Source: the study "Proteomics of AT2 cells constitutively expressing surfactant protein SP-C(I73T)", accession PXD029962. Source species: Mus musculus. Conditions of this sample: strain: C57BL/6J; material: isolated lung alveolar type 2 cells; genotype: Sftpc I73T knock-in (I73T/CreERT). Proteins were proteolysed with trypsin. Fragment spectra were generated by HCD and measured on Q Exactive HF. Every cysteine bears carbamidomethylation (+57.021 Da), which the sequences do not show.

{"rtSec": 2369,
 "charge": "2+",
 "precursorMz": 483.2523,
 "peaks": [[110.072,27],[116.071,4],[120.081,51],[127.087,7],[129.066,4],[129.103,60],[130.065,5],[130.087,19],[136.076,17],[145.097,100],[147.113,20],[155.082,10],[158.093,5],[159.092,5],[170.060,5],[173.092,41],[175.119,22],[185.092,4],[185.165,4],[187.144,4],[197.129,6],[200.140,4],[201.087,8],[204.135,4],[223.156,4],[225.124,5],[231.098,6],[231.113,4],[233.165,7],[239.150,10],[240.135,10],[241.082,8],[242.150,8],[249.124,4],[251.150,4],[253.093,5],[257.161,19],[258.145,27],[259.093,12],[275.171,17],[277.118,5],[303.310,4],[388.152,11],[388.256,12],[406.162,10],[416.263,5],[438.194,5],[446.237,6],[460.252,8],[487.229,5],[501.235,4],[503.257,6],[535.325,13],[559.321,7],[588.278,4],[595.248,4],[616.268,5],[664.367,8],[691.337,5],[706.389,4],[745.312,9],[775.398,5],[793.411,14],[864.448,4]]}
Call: TAEEFLQK
Match confidence: 99%
Competing matches: none in contention
Mods: none | Elemental formula: C43H68N10O15 | Monoisotopic mass: 964.4866 Da | Precursor error: +3.6 ppm | Matched intensity: 66% | Cleavages seen: 7 of 7 | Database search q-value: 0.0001 | From protein: Scinderin (Scin, Q60604) | Residues: 312-319 | Species: Mus musculus | Residues whose order the peaks leave open: none
Assigned peaks:
ion	m/z
y1	147.113
y2	275.171
y3	388.256
y4	535.325
y5	664.367
y6	793.411
y7	864.448
b2	173.092
b6	691.337
y1-H2O	129.103
y1-NH3	130.087
y2-H2O	257.161
y2-NH3	258.145
y6-H2O	775.398
b2-H2O	155.082
a2	145.097
AE internal	201.087
EE-CO internal	231.098
EE-H2O internal	241.082
LQ internal	242.150
EF-CO internal	249.124
EE internal	259.093
EF internal	277.118
EEF-H2O internal	388.152
EEF internal	406.162
imm F	120.081
Likely co-fragmented peptide: RSENEEFVEVGR [z=3] - y1 175.119, y4 460.252, b4 487.229, y5 559.321, b5 616.268, y6 706.389, b6 745.312